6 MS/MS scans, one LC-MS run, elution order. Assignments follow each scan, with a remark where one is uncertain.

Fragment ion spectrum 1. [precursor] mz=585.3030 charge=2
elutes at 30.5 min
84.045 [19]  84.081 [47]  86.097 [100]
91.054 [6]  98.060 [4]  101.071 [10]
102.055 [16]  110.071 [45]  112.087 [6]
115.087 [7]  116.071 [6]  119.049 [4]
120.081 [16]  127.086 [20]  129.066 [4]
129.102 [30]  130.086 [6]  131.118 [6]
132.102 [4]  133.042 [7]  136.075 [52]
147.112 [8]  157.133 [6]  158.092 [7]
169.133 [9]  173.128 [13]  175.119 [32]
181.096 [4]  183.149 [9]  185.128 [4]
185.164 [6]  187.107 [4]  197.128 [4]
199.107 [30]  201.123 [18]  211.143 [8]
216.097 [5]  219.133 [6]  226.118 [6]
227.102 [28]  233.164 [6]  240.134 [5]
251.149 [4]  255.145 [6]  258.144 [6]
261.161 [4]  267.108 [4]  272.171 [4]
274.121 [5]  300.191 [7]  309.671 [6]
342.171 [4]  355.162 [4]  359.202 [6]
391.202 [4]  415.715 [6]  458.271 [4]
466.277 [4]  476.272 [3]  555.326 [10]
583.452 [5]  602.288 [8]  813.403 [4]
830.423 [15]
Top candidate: LPEPQESLQ(deam)K 35%
Marked peaks:
84.045 [19](imm E-H2O)  84.081 [47](imm K-NH3)  86.097 [100](imm L/I)
91.054 [6](n/a)  98.060 [4](n/a)  101.071 [10](imm Q)
102.055 [16](imm E)  110.071 [45](n/a)  112.087 [6](n/a)
115.087 [7](n/a)  116.071 [6](n/a)  119.049 [4](n/a)
120.081 [16](n/a)  127.086 [20](n/a)  129.066 [4](n/a)
129.102 [30](y1-H2O)  130.086 [6](y1-NH3)  131.118 [6](n/a)
132.102 [4](n/a)  133.042 [7](n/a)  136.075 [52](n/a)
147.112 [8](y1)  157.133 [6](n/a)  158.092 [7](n/a)
169.133 [9](n/a)  173.128 [13](n/a)  175.119 [32](n/a)
181.096 [4](n/a)  183.149 [9](a2)  185.128 [4](n/a)
185.164 [6](n/a)  187.107 [4](n/a)  197.128 [4](n/a)
199.107 [30](n/a)  201.123 [18](n/a)  211.143 [8](b2)
216.097 [5](n/a)  219.133 [6](n/a)  226.118 [6](n/a)
227.102 [28](n/a)  233.164 [6](n/a)  240.134 [5](n/a)
251.149 [4](n/a)  255.145 [6](n/a)  258.144 [6](y2-H2O)
261.161 [4](n/a)  267.108 [4](n/a)  272.171 [4](n/a)
274.121 [5](n/a)  300.191 [7](n/a)  309.671 [6](n/a)
342.171 [4](n/a)  355.162 [4](EPQ internal)  359.202 [6](n/a)
391.202 [4](n/a)  415.715 [6](y7++)  458.271 [4](n/a)
466.277 [4](n/a)  476.272 [3](y4)  555.326 [10](n/a)
583.452 [5](n/a)  602.288 [8](n/a)  813.403 [4](y7-NH3)
830.423 [15](y7)

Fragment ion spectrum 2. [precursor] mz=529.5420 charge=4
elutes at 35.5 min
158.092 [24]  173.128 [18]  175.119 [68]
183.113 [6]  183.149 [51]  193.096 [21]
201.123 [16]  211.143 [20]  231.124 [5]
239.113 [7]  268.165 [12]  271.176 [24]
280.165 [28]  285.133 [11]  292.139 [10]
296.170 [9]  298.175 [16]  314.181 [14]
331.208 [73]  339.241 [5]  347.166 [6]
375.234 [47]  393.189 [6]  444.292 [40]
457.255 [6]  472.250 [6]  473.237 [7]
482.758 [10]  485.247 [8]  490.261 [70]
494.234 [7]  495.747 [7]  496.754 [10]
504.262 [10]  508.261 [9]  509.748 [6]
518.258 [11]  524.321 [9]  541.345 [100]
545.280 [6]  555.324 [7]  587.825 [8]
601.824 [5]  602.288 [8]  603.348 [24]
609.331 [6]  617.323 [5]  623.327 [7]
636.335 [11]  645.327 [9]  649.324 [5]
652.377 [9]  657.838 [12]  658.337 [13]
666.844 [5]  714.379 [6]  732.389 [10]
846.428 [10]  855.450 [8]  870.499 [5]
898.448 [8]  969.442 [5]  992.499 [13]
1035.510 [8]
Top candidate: VTFHNK(carb)GAHPLSIEPIGVR 80%
Marked peaks:
158.092 [24](y1-NH3)  173.128 [18](a2)  175.119 [68](y1)
183.113 [6](b2-H2O)  183.149 [51](PL-CO internal)  193.096 [21](n/a)
201.123 [16](b2)  211.143 [20](PL internal)  231.124 [5](n/a)
239.113 [7](n/a)  268.165 [12](PIG internal)  271.176 [24](y5++)
280.165 [28](PLS-H2O internal)  285.133 [11](FH internal)  292.139 [10](n/a)
296.170 [9](n/a)  298.175 [16](PLS internal)  314.181 [14](y3-NH3)
331.208 [73](y3)  339.241 [5](n/a)  347.166 [6](n/a)
375.234 [47](n/a)  393.189 [6](n/a)  444.292 [40](y4)
457.255 [6](a4)  472.250 [6](n/a)  473.237 [7](n/a)
482.758 [10](n/a)  485.247 [8](b4)  490.261 [70](n/a)
494.234 [7](n/a)  495.747 [7](n/a)  496.754 [10](n/a)
504.262 [10](n/a)  508.261 [9](n/a)  509.748 [6](b9-NH3++)
518.258 [11](b9++)  524.321 [9](y5-NH3)  541.345 [100](y5)
545.280 [6](n/a)  555.324 [7](n/a)  587.825 [8](n/a)
601.824 [5](n/a)  602.288 [8](n/a)  603.348 [24](n/a)
609.331 [6](n/a)  617.323 [5](n/a)  623.327 [7](b11++)
636.335 [11](n/a)  645.327 [9](n/a)  649.324 [5](n/a)
652.377 [9](y6-H2O)  657.838 [12](b12-H2O++)  658.337 [13](b12-H2O++ isotope)
666.844 [5](b12++)  714.379 [6](b13-H2O++)  732.389 [10](n/a)
846.428 [10](n/a)  855.450 [8](n/a)  870.499 [5](y8)
898.448 [8](b8)  969.442 [5](n/a)  992.499 [13](n/a)
1035.510 [8](b9)

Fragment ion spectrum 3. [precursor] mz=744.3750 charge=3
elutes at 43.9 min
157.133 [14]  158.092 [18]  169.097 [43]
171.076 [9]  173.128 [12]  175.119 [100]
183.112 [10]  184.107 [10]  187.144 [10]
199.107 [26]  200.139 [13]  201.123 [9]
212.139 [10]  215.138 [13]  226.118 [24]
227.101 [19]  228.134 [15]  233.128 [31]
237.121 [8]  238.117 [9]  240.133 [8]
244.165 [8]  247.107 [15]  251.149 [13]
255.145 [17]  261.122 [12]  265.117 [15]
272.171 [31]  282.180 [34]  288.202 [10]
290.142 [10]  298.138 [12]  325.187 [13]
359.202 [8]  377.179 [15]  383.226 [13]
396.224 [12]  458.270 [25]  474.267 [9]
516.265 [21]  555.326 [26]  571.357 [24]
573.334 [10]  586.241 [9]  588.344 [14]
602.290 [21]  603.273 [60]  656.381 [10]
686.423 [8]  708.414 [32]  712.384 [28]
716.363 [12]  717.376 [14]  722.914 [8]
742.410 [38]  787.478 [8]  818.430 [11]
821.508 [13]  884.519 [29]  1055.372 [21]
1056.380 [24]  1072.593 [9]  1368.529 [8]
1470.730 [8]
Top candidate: ALPYSTQGNSNNYLHLSVPR 90%
Marked peaks:
157.133 [14](a2)  158.092 [18](y1-NH3)  169.097 [43](n/a)
171.076 [9](n/a)  173.128 [12](n/a)  175.119 [100](y1)
183.112 [10](n/a)  184.107 [10](n/a)  187.144 [10](n/a)
199.107 [26](n/a)  200.139 [13](n/a)  201.123 [9](n/a)
212.139 [10](n/a)  215.138 [13](n/a)  226.118 [24](n/a)
227.101 [19](n/a)  228.134 [15](n/a)  233.128 [31](n/a)
237.121 [8](n/a)  238.117 [9](n/a)  240.133 [8](n/a)
244.165 [8](n/a)  247.107 [15](n/a)  251.149 [13](n/a)
255.145 [17](y2-NH3)  261.122 [12](n/a)  265.117 [15](n/a)
272.171 [31](y2)  282.180 [34](b3)  288.202 [10](n/a)
290.142 [10](n/a)  298.138 [12](n/a)  325.187 [13](n/a)
359.202 [8](n/a)  377.179 [15](n/a)  383.226 [13](n/a)
396.224 [12](n/a)  458.270 [25](y4)  474.267 [9](n/a)
516.265 [21](n/a)  555.326 [26](n/a)  571.357 [24](y5)
573.334 [10](n/a)  586.241 [9](n/a)  588.344 [14](n/a)
602.290 [21](n/a)  603.273 [60](n/a)  656.381 [10](n/a)
686.423 [8](n/a)  708.414 [32](y6)  712.384 [28](n/a)
716.363 [12](n/a)  717.376 [14](n/a)  722.914 [8](n/a)
742.410 [38](n/a)  787.478 [8](n/a)  818.430 [11](n/a)
821.508 [13](n/a)  884.519 [29](n/a)  1055.372 [21](n/a)
1056.380 [24](n/a)  1072.593 [9](n/a)  1368.529 [8](n/a)
1470.730 [8](y13)

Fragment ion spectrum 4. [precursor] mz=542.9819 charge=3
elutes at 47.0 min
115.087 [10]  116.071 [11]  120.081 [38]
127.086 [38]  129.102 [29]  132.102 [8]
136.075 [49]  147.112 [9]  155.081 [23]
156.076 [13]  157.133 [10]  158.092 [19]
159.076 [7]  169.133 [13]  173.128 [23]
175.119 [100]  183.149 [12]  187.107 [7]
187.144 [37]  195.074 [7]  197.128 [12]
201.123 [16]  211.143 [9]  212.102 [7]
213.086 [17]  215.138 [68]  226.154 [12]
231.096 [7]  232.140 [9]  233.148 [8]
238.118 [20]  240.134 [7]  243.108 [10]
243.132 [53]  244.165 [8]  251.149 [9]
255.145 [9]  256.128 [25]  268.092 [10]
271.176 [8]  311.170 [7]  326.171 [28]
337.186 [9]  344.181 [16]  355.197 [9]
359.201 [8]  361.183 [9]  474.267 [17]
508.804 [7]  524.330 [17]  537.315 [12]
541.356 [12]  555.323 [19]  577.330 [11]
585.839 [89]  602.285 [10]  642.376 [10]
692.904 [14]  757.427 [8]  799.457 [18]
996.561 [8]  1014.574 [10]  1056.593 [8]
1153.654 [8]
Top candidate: LQ(deam)TLPGTVFQPLRR 99%
Marked peaks:
115.087 [10](n/a)  116.071 [11](n/a)  120.081 [38](imm F)
127.086 [38](PG-CO internal)  129.102 [29](n/a)  132.102 [8](n/a)
136.075 [49](n/a)  147.112 [9](n/a)  155.081 [23](PG internal)
156.076 [13](n/a)  157.133 [10](n/a)  158.092 [19](y1-NH3)
159.076 [7](GT internal)  169.133 [13](n/a)  173.128 [23](TV-CO internal)
175.119 [100](y1)  183.149 [12](LP-CO internal)  187.107 [7](n/a)
187.144 [37](n/a)  195.074 [7](n/a)  197.128 [12](n/a)
201.123 [16](TV internal)  211.143 [9](LP internal)  212.102 [7](n/a)
213.086 [17](Q(deam)T-H2O internal)  215.138 [68](a2)  226.154 [12](n/a)
231.096 [7](Q(deam)T internal)  232.140 [9](n/a)  233.148 [8](n/a)
238.118 [20](PGT-H2O internal)  240.134 [7](n/a)  243.108 [10](n/a)
243.132 [53](b2)  244.165 [8](n/a)  251.149 [9](n/a)
255.145 [9](n/a)  256.128 [25](PGT internal)  268.092 [10](n/a)
271.176 [8](n/a)  311.170 [7](n/a)  326.171 [28](b3-H2O)
337.186 [9](n/a)  344.181 [16](b3)  355.197 [9](PGTV internal)
359.201 [8](n/a)  361.183 [9](n/a)  474.267 [17](n/a)
508.804 [7](y8++)  524.330 [17](y4-NH3)  537.315 [12](y9++)
541.356 [12](y4)  555.323 [19](n/a)  577.330 [11](y10-NH3++)
585.839 [89](y10++)  602.285 [10](n/a)  642.376 [10](y11++)
692.904 [14](y12++)  757.427 [8](y13++)  799.457 [18](y6-NH3)
996.561 [8](n/a)  1014.574 [10](n/a)  1056.593 [8](y9-NH3)
1153.654 [8](y10-NH3)

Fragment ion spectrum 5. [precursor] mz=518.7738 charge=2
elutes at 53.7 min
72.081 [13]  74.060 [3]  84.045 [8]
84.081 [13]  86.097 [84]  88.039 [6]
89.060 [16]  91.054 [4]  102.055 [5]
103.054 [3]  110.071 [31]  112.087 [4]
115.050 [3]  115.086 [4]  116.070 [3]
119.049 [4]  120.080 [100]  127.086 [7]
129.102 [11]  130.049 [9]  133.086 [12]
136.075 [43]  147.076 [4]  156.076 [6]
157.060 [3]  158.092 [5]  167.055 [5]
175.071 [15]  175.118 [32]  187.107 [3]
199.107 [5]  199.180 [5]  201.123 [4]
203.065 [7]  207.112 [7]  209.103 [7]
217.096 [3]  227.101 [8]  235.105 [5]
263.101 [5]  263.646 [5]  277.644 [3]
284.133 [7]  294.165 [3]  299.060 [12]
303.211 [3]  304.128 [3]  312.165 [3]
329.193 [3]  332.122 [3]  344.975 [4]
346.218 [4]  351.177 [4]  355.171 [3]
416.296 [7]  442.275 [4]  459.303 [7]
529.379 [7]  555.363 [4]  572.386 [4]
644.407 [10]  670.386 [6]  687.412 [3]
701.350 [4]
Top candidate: DSFDIIK(carb)R 90%
Marked peaks:
72.081 [13](n/a)  74.060 [3](n/a)  84.045 [8](n/a)
84.081 [13](n/a)  86.097 [84](imm L/I)  88.039 [6](a1)
89.060 [16](n/a)  91.054 [4](n/a)  102.055 [5](n/a)
103.054 [3](n/a)  110.071 [31](n/a)  112.087 [4](imm R-NH3)
115.050 [3](n/a)  115.086 [4](n/a)  116.070 [3](n/a)
119.049 [4](n/a)  120.080 [100](imm F)  127.086 [7](n/a)
129.102 [11](n/a)  130.049 [9](n/a)  133.086 [12](n/a)
136.075 [43](n/a)  147.076 [4](n/a)  156.076 [6](n/a)
157.060 [3](n/a)  158.092 [5](y1-NH3)  167.055 [5](n/a)
175.071 [15](a2)  175.118 [32](y1)  187.107 [3](n/a)
199.107 [5](n/a)  199.180 [5](n/a)  201.123 [4](n/a)
203.065 [7](b2)  207.112 [7](SF-CO internal)  209.103 [7](n/a)
217.096 [3](SF-H2O internal)  227.101 [8](n/a)  235.105 [5](SF internal)
263.101 [5](FD internal)  263.646 [5](n/a)  277.644 [3](n/a)
284.133 [7](n/a)  294.165 [3](n/a)  299.060 [12](n/a)
303.211 [3](n/a)  304.128 [3](n/a)  312.165 [3](n/a)
329.193 [3](y2-NH3)  332.122 [3](b3-H2O)  344.975 [4](n/a)
346.218 [4](y2)  351.177 [4](n/a)  355.171 [3](n/a)
416.296 [7](n/a)  442.275 [4](y3-NH3)  459.303 [7](y3)
529.379 [7](n/a)  555.363 [4](y4-NH3)  572.386 [4](y4)
644.407 [10](n/a)  670.386 [6](y5-NH3)  687.412 [3](y5)
701.350 [4](n/a)

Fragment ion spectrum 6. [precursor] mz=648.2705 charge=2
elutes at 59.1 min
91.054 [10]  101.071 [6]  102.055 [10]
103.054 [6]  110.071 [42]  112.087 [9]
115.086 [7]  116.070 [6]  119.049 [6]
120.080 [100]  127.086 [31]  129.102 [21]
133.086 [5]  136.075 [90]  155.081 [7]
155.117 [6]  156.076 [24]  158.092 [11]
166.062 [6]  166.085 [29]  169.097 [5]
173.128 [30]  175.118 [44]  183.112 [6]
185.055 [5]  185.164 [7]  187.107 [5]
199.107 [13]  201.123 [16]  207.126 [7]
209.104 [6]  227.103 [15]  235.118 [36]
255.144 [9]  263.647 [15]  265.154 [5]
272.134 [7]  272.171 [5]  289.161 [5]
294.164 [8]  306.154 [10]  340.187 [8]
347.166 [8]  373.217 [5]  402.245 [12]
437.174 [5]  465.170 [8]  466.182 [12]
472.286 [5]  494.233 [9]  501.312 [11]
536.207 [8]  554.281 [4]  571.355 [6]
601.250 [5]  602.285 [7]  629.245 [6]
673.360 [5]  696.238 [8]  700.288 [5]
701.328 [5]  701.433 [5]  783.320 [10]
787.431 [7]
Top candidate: DDPHAC(cam)YATVF 65%
Marked peaks:
91.054 [10](n/a)  101.071 [6](n/a)  102.055 [10](n/a)
103.054 [6](n/a)  110.071 [42](imm H)  112.087 [9](n/a)
115.086 [7](n/a)  116.070 [6](n/a)  119.049 [6](n/a)
120.080 [100](imm F)  127.086 [31](n/a)  129.102 [21](n/a)
133.086 [5](n/a)  136.075 [90](imm Y)  155.081 [7](n/a)
155.117 [6](n/a)  156.076 [24](n/a)  158.092 [11](n/a)
166.062 [6](n/a)  166.085 [29](y1)  169.097 [5](n/a)
173.128 [30](n/a)  175.118 [44](n/a)  183.112 [6](n/a)
185.055 [5](n/a)  185.164 [7](n/a)  187.107 [5](n/a)
199.107 [13](n/a)  201.123 [16](n/a)  207.126 [7](n/a)
209.104 [6](n/a)  227.103 [15](n/a)  235.118 [36](n/a)
255.144 [9](n/a)  263.647 [15](n/a)  265.154 [5](y2)
272.134 [7](n/a)  272.171 [5](n/a)  289.161 [5](n/a)
294.164 [8](n/a)  306.154 [10](PHA internal)  340.187 [8](n/a)
347.166 [8](n/a)  373.217 [5](n/a)  402.245 [12](n/a)
437.174 [5](a4)  465.170 [8](b4)  466.182 [12](PHAC(cam) internal)
472.286 [5](n/a)  494.233 [9](n/a)  501.312 [11](n/a)
536.207 [8](b5)  554.281 [4](n/a)  571.355 [6](n/a)
601.250 [5](n/a)  602.285 [7](n/a)  629.245 [6](PHAC(cam)Y internal)
673.360 [5](n/a)  696.238 [8](b6)  700.288 [5](PHAC(cam)YA internal)
701.328 [5](n/a)  701.433 [5](n/a)  783.320 [10](n/a)
787.431 [7](n/a)

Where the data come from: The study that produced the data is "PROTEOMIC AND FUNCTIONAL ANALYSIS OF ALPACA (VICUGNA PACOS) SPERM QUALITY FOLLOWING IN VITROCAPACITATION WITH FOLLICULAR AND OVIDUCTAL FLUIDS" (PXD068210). Organism: Vicugna pacos. Fluids centrifuged and filtered; 20 µg protein run into 10% SDS-PAGE, Coomassie stained, lane excised, reduced, alkylated, trypsin in-gel digested, Zip-Tip C18 desalted; nanoLC (EASY-nLC 1000) on Q Exactive, data-dependent MS/MS. Conditions of this sample: material: follicular fluid; time: preovulatory (7-9 mm follicles). Digestion of the proteins employed trypsin. Instrument = Q Exactive; fragmentation = HCD.